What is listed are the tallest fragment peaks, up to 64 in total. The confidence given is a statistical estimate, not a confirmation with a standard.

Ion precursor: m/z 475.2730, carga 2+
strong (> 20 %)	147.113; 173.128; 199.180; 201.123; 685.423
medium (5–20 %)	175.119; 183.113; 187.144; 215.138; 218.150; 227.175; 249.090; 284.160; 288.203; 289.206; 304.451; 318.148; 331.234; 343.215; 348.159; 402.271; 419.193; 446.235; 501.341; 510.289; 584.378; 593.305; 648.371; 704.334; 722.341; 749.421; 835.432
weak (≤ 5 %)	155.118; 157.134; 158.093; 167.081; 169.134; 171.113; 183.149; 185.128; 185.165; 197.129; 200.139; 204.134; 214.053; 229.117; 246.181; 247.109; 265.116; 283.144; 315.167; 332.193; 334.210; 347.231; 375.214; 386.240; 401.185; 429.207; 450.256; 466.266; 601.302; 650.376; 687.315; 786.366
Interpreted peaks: {"y1 +K": 147.113, "y2 +A": 218.150, "y3 +L": 331.234, "y4 +A": 402.271, "y5 +V": 501.341, "y6 +M[+15.9949]": 648.371, "y7 +T": 749.421, "y7(2+)": 375.214, "b2 +SL": 201.123, "y2-18": 200.139, "y6-64": 584.378, "y7-64": 685.423, "y7-64(2+)": 343.215, "b2-18": 183.113, "b3-18": 284.160, "b6-18": 601.302, "a2": 173.128, "prec-18(2+)": 466.266, "internal AL-28": 157.134, "internal VA": 171.113, "internal AL": 185.128, "internal LT-28": 187.144, "internal LT-18": 197.129, "internal LT": 215.138, "internal M[+15.9949]V": 247.109, "internal TM[+15.9949]": 249.090, "internal M[+15.9949]VA": 318.148, "internal TM[+15.9949]V": 348.159, "internal TM[+15.9949]VA": 419.193}
Likeliest peptide: SLTM[+15.9949]VALAK (prob. 0.99)
Modifications: oxidation on M4 | Formula: C41H76N10O13S | Monoisotopic mass: 948.5314 Da | Matched intensity: 64% | Backbone bonds with an ion: 7 of 8 | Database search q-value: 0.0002 | Organism: Homo sapiens | Order not fixed by the main ion series: S1-L2

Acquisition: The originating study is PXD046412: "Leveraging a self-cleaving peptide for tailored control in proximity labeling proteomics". Source organism: Homo sapiens. Sample details: material: cells; extract: streptavidin pull-down of biotinylated proteins. Proteolysis was carried out with trypsin. Run on Q Exactive HF. Charge deconvolution was applied to those fragments whose charge was readable.